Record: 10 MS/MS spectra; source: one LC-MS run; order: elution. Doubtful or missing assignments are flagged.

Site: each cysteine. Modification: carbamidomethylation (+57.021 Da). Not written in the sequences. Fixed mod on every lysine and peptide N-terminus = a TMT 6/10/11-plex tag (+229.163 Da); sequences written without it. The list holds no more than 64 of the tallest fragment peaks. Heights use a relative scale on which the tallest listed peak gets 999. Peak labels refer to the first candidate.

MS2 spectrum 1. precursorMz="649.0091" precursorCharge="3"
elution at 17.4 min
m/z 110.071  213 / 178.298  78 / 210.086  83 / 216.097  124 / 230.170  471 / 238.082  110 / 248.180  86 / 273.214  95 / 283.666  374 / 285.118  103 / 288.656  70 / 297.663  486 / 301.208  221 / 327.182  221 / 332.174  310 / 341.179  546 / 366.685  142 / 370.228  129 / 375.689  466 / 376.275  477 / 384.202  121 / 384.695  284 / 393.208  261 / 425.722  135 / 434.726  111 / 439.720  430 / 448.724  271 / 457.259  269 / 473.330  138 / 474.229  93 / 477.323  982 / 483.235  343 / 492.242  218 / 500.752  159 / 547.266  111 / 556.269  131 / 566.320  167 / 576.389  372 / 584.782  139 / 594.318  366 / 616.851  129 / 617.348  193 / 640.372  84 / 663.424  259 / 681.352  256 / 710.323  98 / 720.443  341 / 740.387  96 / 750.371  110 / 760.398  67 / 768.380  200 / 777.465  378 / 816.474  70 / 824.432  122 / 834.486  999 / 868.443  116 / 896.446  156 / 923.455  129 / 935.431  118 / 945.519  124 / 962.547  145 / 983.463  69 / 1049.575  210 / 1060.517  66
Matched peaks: 376.275 [y_1] | 477.323 [y_2] | 576.389 [y_3] | 663.424 [y_4] | 720.443 [y_5] | 777.465 [y_6] | 834.486 [y_7] | 962.547 [y_8] | 1049.575 [y_9] | 301.208 [b_1] | 370.228 [b_2] | 457.259 [b_3] | 594.318 [b_4] | 297.663 [b_4++] | 681.352 [b_5] | 341.179 [b_5++] | 768.380 [b_6] | 384.695 [b_6++] | 896.446 [b_7] | 448.724 [b_7++] | 983.463 [b_8] | 492.242 [b_8++] | 556.269 [b_9++] | 584.782 [b_10++] | 816.474 [y_7-H2O] | 945.519 [y_8-NH3] | 288.656 [b_4-H2O++] | 332.174 [b_5-H2O++] | 750.371 [b_6-H2O] | 375.689 [b_6-H2O++] | 439.720 [b_7-H2O++] | 483.235 [b_8-H2O++] | 547.266 [b_9-H2O++] | 273.214 [a_1] | 566.320 [a_4] | 740.387 [a_6] | 868.443 [a_7] | 216.097 [int. SQ] | 110.071 [H immonium] | 230.170 [whole tag]
Top candidate: AS[Dehydrated]SHSSQSQGGGSVTK
Estimated confidence: likely
Not ruled out: ASS[Dehydrated]HSSQSQGGGSVTK - long shot
Too few site-determining ions to place the modification firmly.

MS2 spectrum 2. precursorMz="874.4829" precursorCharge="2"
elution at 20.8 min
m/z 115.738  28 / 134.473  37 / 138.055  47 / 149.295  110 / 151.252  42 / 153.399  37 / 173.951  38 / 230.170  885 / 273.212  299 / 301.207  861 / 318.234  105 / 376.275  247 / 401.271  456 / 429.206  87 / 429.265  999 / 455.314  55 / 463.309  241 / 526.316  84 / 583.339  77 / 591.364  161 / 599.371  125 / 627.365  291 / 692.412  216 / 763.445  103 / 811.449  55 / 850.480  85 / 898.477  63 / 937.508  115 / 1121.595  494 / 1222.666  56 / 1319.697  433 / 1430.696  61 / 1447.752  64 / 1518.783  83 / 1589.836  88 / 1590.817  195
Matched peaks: 376.275 [y_1] | 463.309 [y_2] | 591.364 [y_3] | 692.412 [y_4] | 763.445 [y_5] | 850.480 [y_6] | 937.508 [y_7] | 1121.595 [y_9] | 1319.697 [y_11] | 1447.752 [y_12] | 301.207 [b_1] | 429.265 [b_2] | 526.316 [b_3] | 627.365 [b_4] | 811.449 [b_6] | 898.477 [b_7] | 273.212 [a_1] | 401.271 [a_2] | 599.371 [a_4] | 230.170 [whole tag]
Top candidate: AQPTPSSSATQSK
Estimated confidence: near certain
Cleavages seen: 11 of 12 | Order not shown by the fragments: P5-S6

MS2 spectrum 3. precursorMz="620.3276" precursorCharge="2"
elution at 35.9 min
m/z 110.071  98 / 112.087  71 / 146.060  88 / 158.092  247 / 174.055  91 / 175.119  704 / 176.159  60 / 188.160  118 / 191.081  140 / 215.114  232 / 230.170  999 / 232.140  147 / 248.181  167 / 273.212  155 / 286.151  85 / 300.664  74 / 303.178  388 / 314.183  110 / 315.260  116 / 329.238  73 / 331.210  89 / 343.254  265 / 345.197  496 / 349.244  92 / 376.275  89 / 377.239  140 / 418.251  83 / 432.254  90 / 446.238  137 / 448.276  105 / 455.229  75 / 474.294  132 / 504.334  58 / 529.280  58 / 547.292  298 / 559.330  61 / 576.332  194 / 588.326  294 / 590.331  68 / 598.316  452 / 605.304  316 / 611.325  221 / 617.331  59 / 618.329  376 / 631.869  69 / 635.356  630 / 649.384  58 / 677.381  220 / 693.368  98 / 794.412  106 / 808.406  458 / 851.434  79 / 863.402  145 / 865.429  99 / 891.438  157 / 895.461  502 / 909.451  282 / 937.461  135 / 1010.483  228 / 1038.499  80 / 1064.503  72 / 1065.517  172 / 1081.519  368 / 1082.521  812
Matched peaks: 175.119 [y_1] | 232.140 [y_2] | 331.210 [y_3] | 432.254 [y_4] | 693.368 [y_6] | 794.412 [y_7] | 895.461 [y_8] | 345.197 [b_1] | 547.292 [b_3] | 618.329 [b_4] | 808.406 [b_5] | 909.451 [b_6] | 158.092 [y_1-NH3] | 215.114 [y_2-NH3] | 314.183 [y_3-NH3] | 605.304 [y_5-NH3] | 529.280 [b_3-H2O] | 891.438 [b_6-H2O] | 418.251 [a_2] | 590.331 [a_4] | 611.325 [parent-H2O++] | 112.087 [R-NH3 immonium] | 230.170 [whole tag]
Top candidate: DTTAW[Trp->Kynurenin]TVGR
Estimated confidence: very likely
Cleavages seen: 8 of 8 | Order not shown by the fragments: none

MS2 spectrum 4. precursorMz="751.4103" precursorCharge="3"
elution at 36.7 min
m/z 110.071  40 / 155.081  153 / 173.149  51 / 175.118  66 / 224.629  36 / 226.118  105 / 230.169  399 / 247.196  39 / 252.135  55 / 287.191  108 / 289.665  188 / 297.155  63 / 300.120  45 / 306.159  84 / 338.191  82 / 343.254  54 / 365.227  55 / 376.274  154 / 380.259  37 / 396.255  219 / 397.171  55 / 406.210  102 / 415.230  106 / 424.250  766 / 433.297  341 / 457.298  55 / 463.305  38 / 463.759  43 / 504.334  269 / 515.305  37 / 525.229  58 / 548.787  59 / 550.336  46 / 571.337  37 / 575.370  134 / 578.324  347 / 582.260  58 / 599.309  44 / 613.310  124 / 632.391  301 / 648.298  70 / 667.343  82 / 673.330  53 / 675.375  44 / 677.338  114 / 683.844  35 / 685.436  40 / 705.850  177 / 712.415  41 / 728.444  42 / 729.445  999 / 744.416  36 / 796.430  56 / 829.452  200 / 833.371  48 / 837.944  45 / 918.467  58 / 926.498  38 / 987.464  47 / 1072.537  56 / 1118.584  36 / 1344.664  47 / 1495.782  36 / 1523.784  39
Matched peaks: 376.274 [y_1] | 433.297 [y_2] | 504.334 [y_3] | 575.370 [y_4] | 632.391 [y_5] | 729.445 [y_6] | 365.227 [y_6++] | 837.944 [y_16++] | 287.191 [b_1] | 424.250 [b_2] | 578.324 [b_4] | 289.665 [b_4++] | 675.375 [b_5] | 338.191 [b_5++] | 829.452 [b_7] | 415.230 [b_7++] | 926.498 [b_8] | 463.759 [b_8++] | 548.787 [b_10++] | 613.310 [b_11++] | 677.338 [b_12++] | 705.850 [b_13++] | 1523.784 [b_14] | 712.415 [y_6-NH3] | 396.255 [a_2] | 1495.782 [a_14] | 155.081 [int. PG] | 226.118 [int. PGA] | 252.135 [int. PGP] | 297.155 [int. PGAA] | 300.120 [int. P[Oxidation]GE] | 397.171 [int. PP[Oxidation]GE] | 406.210 [int. PGPPG] | 525.229 [int. PP[Oxidation]GEQ] | 110.071 [H immonium] | 230.169 [whole tag]
Top candidate: GHPGPPGPP[Oxidation]GEQGLPGAAGK
Estimated confidence: likely

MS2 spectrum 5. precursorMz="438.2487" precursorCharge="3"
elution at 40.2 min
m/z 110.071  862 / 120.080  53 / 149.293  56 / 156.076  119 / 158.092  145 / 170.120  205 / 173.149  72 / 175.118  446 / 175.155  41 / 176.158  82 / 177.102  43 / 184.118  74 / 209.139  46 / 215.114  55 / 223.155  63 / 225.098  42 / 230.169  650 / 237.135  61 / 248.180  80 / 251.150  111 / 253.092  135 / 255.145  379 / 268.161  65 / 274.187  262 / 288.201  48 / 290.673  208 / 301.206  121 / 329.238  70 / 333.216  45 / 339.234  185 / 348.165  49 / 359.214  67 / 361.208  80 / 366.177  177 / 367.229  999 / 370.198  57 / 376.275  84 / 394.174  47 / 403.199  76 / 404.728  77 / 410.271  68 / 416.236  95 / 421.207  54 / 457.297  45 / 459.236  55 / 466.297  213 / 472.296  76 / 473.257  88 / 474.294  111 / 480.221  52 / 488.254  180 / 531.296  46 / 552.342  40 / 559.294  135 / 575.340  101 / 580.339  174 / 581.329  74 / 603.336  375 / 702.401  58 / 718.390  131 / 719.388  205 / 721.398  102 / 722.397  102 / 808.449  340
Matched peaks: 255.145 [y_2] | 367.229 [b_1] | 184.118 [b_1++] | 466.297 [b_2] | 580.339 [b_3] | 290.673 [b_3++] | 808.449 [b_5] | 404.728 [b_5++] | 473.257 [b_6++] | 237.135 [y_2-H2O] | 339.234 [a_1] | 552.342 [a_3] | 366.177 [int. IDH] | 480.221 [int. NIDH] | 110.071 [H immonium] | 230.169 [whole tag]
Top candidate: HVNIDHLHV
Estimated confidence: near certain
Cleavages seen: 6 of 8 | Order not shown by the fragments: I4-D5, H8-V9

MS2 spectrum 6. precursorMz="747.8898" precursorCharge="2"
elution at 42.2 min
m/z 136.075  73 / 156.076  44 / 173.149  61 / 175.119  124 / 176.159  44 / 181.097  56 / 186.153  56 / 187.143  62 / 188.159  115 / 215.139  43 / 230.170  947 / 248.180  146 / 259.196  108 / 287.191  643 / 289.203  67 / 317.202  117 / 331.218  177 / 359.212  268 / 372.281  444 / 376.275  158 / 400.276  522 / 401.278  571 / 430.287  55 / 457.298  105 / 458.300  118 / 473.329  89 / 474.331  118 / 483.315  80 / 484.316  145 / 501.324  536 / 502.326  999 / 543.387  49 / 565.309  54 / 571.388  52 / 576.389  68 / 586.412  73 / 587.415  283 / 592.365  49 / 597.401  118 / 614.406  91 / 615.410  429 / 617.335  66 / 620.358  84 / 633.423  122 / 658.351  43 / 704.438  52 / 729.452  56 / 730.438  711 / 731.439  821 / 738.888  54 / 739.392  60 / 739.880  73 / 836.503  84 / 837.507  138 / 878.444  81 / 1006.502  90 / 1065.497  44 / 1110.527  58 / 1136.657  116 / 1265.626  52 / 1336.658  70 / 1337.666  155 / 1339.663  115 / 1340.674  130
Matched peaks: 175.119 [y_1] | 617.335 [y_5] | 1065.497 [y_8] | 317.202 [b_1] | 430.287 [b_2] | 620.358 [b_3] | 878.444 [b_5] | 1006.502 [b_6] | 289.203 [a_1] | 592.365 [a_3] | 738.888 [parent-H2O++] | 230.170 [whole tag] | 739.392 [parent-H2O++ 13C]
Top candidate: SIW[Trp->Kynurenin]EEQINSR
Estimated confidence: toss-up

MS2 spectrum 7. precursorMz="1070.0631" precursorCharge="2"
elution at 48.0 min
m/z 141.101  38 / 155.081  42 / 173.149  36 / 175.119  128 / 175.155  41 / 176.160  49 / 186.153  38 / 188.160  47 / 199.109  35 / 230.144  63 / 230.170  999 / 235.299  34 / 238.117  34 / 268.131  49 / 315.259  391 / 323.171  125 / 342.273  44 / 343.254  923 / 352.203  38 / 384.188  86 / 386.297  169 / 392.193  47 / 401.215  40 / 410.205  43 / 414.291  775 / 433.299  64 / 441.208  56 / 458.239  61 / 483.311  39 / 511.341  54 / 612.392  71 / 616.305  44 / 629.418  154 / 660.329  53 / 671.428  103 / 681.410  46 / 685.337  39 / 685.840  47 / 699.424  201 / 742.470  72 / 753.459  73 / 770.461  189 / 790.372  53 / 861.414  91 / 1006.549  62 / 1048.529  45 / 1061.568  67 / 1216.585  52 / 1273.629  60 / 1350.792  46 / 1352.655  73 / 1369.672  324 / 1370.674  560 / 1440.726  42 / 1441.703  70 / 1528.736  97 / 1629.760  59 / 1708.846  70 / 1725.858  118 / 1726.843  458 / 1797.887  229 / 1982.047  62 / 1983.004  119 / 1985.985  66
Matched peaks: 175.119 [y_1] | 401.215 [y_3] | 458.239 [y_4] | 616.305 [y_6] | 790.372 [y_8] | 861.414 [y_9] | 1369.672 [y_15] | 685.337 [y_15++] | 1440.726 [y_16] | 1725.858 [y_19] | 343.254 [b_1] | 414.291 [b_2] | 511.341 [b_3] | 612.392 [b_4] | 699.424 [b_5] | 770.461 [b_6] | 384.188 [y_3-NH3] | 441.208 [y_4-NH3] | 1352.655 [y_15-NH3] | 681.410 [b_5-H2O] | 315.259 [a_1] | 386.297 [a_2] | 671.428 [a_5] | 742.470 [a_6] | 1061.568 [parent-NH3++] | 155.081 [int. PG] | 199.109 [int. PT] | 323.171 [int. APGP] | 410.205 [int. PGPAS] | 230.170 [whole tag] | 685.840 [y_15++ 13C]
Top candidate: LAPTSAPGPASVASSASGPER
Estimated confidence: near certain
Cleavages seen: 12 of 20 | Order not shown by the fragments: P7-V12, A16-S17, P19-E20

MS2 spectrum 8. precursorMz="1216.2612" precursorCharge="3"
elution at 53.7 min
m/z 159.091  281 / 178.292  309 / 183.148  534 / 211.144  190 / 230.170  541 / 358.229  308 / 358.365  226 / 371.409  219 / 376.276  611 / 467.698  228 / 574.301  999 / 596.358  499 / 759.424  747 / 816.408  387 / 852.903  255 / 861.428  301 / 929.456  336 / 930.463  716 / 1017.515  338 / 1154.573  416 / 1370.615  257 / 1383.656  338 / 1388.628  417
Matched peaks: 376.276 [y_1] | 596.358 [y_3] | 759.424 [y_4] | 1017.515 [y_7] | 1154.573 [y_8] | 1383.656 [y_11] | 861.428 [y_14++] | 358.229 [b_1] | 574.301 [b_3] | 816.408 [b_5] | 930.463 [b_6] | 1388.628 [b_10] | 852.903 [y_14-NH3++] | 1370.615 [b_10-H2O] | 183.148 [int. PI-CO] | 211.144 [int. PI] | 159.091 [W immonium] | 230.170 [whole tag]
Top candidate: QTN[Deamidated]NQNWGSQPIAQQPLQGGDHSGNYGYK
Estimated confidence: very likely
Cleavages seen: 12 of 28 | Order not shown by the fragments: T2-N3, N4-Q5, W7-Q10, P11-Q15, P16-Q18, G19-D21, S23-N25, G27-Y28

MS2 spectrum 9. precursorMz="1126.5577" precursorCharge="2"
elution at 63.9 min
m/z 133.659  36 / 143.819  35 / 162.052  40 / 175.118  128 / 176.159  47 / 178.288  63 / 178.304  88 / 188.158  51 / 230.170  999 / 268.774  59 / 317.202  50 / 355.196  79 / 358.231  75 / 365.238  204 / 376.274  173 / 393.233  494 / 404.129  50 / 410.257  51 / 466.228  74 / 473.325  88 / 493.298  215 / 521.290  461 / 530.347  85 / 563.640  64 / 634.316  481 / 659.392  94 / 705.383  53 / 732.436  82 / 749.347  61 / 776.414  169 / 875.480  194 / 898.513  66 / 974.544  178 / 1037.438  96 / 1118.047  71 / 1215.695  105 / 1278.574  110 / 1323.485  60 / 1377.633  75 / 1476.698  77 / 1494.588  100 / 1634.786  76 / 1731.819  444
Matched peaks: 175.118 [y_1] | 634.316 [y_6] | 749.347 [y_7] | 1037.438 [y_10] | 1278.574 [y_12] | 1377.633 [y_13] | 1476.698 [y_14] | 1634.786 [y_16] | 1731.819 [y_17] | 393.233 [b_1] | 521.290 [b_2] | 705.383 [b_4] | 776.414 [b_5] | 875.480 [b_6] | 974.544 [b_7] | 1215.695 [b_9] | 365.238 [a_1] | 493.298 [a_2] | 1118.047 [parent-NH3++] | 355.196 [int. PSAV] | 230.170 [whole tag]
Top candidate: YQPSAVVLQCGADSLSGDR
Estimated confidence: near certain
Cleavages seen: 11 of 18 | Order not shown by the fragments: L8-Q9, C10-A12, S14-D18

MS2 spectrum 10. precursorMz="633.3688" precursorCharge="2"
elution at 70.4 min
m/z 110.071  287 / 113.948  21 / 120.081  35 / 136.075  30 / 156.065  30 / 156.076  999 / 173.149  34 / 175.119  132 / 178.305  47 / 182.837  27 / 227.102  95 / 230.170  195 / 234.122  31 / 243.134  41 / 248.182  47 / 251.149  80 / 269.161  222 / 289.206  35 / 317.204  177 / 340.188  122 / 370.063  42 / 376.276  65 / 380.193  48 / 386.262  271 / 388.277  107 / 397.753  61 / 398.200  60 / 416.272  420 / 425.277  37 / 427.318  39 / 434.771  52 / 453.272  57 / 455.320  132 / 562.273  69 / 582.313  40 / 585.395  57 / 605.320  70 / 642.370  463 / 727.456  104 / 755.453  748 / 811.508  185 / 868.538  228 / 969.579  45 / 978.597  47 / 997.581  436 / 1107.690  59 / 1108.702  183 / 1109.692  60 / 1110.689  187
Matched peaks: 156.076 [y_1] | 269.161 [y_2] | 317.204 [b_1] | 416.272 [b_2] | 642.370 [b_4] | 755.453 [b_5] | 868.538 [b_6] | 997.581 [b_7] | 251.149 [y_2-H2O] | 380.193 [y_3-H2O] | 289.206 [a_1] | 388.277 [a_2] | 727.456 [a_5] | 969.579 [a_7] | 227.102 [int. PE] | 243.134 [int. EL] | 340.188 [int. PEL] | 453.272 [int. PELI] | 582.313 [int. PELIE] | 110.071 [H immonium] | 230.170 [whole tag]
Top candidate: SVPELIELH
Estimated confidence: near certain
Cleavages seen: 7 of 8 | Order not shown by the fragments: P3-E4

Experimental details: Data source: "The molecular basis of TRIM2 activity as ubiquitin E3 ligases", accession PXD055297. Species listed for the study: Homo sapiens and Mus musculus. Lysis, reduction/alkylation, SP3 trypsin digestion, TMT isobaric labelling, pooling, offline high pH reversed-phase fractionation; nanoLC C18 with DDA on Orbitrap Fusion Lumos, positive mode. Recorded for this sample: method: TMT isobaric labelling, high pH reversed-phase fractionation, nanoLC-MS/MS DDA; fraction: fraction 10. The digest was prepared with trypsin. Fragmented by HCD.